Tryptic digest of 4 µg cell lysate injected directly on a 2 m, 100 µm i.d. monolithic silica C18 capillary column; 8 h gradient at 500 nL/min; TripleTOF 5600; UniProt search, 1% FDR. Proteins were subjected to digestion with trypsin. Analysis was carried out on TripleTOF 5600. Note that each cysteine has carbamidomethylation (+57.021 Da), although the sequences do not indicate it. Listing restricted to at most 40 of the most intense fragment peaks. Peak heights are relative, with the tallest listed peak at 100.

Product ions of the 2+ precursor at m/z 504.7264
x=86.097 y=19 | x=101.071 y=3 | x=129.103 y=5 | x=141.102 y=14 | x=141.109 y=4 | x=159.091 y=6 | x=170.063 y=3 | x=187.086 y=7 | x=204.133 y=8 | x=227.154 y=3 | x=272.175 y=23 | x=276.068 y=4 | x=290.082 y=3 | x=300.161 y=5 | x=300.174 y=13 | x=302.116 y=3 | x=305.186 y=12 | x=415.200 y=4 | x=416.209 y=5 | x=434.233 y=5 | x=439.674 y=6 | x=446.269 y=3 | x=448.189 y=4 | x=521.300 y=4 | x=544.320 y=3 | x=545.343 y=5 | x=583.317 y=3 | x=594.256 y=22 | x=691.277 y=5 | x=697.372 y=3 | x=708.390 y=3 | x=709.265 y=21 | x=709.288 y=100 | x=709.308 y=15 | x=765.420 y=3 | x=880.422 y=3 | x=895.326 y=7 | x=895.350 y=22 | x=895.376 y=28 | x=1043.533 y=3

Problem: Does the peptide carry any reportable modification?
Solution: None.

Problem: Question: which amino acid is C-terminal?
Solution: K = lysine.

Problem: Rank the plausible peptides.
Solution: LWDCETGK [99%]

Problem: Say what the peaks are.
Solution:
y2	204.133
y3	305.186
y4	434.233
y5	594.256
y6	709.288
y7	895.350
y7²⁺	448.189
b2	300.174
b3	415.200
y1-H2O	129.103
y4-H2O	416.209
y6-H2O	691.277
y7-NH3²⁺	439.674
a2	272.175
int. DC	276.068
int. CE	290.082
int. WD	302.116
imm L/I	86.097
imm W	159.091

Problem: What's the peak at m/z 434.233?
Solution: The ion observed at m/z 434.233 is y4. It represents the last 4 residues (ETGK), charge 1+.

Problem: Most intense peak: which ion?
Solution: That peak, m/z 709.288, is y6: the last 6 residues (DCETGK), charge 1+.

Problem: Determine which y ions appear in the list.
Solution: y2, y3, y4, y5, y6 and y7.

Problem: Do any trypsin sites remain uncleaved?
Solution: The peptide contains none.